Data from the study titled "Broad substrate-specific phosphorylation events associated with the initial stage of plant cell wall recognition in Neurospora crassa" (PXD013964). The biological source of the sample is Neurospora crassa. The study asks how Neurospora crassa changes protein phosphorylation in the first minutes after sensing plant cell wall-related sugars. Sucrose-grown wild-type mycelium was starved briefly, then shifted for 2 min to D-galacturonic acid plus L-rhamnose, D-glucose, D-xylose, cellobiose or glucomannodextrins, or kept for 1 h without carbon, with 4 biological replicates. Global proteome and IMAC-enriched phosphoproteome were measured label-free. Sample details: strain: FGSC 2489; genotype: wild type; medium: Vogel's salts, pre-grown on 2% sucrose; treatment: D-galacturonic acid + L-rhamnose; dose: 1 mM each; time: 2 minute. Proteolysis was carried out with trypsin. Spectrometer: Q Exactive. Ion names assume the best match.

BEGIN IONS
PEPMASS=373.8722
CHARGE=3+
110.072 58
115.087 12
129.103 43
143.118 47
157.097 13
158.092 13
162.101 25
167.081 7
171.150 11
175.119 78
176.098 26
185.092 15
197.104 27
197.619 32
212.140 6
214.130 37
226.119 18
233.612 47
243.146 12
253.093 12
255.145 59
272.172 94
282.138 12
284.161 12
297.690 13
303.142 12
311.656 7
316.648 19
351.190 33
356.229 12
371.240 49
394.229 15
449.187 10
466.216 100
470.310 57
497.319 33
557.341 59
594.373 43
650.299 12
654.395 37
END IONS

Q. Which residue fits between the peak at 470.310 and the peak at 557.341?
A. Taking the difference yields 87.031, in agreement with serine (S), residue mass 87.032.

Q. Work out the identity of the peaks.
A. 175.119 -> y1; 272.172 -> y2; 371.240 -> y3; 470.310 -> y4; 557.341 -> y5; 654.395 -> y6; 214.130 -> b2; 351.190 -> b3; 176.098 -> b3(2+); 466.216 -> b4; 233.612 -> b4(2+); 282.138 -> b5(2+); 650.299 -> b6; 158.092 -> y1-17; 255.145 -> y2-17; 197.104 -> b2-17; 449.187 -> b4-17; 316.648 -> b6-18(2+); 157.097 -> internal-PS-28; 167.081 -> internal-PS-18; 185.092 -> internal-PS; 253.093 -> internal-HD; 284.161 -> internal-PSV; 110.072 -> immonium H

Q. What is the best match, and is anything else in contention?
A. GRHDPSVVPR, probability 99%

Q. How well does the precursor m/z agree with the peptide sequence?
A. Error +0.3 ppm vs. calculated m/z 373.8721.

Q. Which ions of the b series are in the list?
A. b2, b3, b4, b5 and b6.

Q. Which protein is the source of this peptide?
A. Chorismate synthase aro-2 (aro-2, Q12640), residues 364 to 373.

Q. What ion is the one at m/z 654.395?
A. The ion at m/z 654.395 is y6, corresponding to the last 6 residues (PSVVPR), charge 1+.